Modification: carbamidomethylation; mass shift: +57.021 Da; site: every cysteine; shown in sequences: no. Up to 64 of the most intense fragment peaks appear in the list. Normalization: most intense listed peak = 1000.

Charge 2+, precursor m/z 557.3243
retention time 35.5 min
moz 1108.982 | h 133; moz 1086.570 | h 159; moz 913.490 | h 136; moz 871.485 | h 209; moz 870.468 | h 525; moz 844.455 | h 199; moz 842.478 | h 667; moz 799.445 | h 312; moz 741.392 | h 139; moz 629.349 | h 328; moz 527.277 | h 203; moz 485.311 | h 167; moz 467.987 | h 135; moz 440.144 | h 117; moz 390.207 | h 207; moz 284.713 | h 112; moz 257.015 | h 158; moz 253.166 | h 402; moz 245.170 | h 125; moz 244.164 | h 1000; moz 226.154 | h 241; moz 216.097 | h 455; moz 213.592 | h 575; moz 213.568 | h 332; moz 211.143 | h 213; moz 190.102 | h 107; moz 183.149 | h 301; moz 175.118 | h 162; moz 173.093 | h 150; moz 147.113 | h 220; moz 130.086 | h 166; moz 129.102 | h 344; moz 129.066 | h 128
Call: LRPFDLGAPK [0.99]
PTMs: none | Chemical formula: C52H84N14O13 | Calculated monoisotopic mass: 1112.6342 Da | Precursor mass error: -0.2 ppm | Cleavages seen: 5 of 9 | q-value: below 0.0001 | Species: Mycobacterium tuberculosis | Neutral mass: 1112.634 Da
Fragment ions:
ion	m/z
y2	244.164
b8	870.468
b2-NH3	253.166
y1-H2O	129.102
b5	629.349
b7	799.445
y2-H2O	226.154
y1	147.113
y8	844.455
y5	485.311
y1-NH3	130.086

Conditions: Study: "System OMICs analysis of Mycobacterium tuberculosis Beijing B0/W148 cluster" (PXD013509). Biological source: Mycobacterium tuberculosis. Conditions of this sample: material: cells; medium: Middlebrook 7H9 with OADC; extract: whole-cell lysate, in-gel trypsin digest. The peptides come from proteins digested with trypsin. What were the spectra measured on? Q Exactive.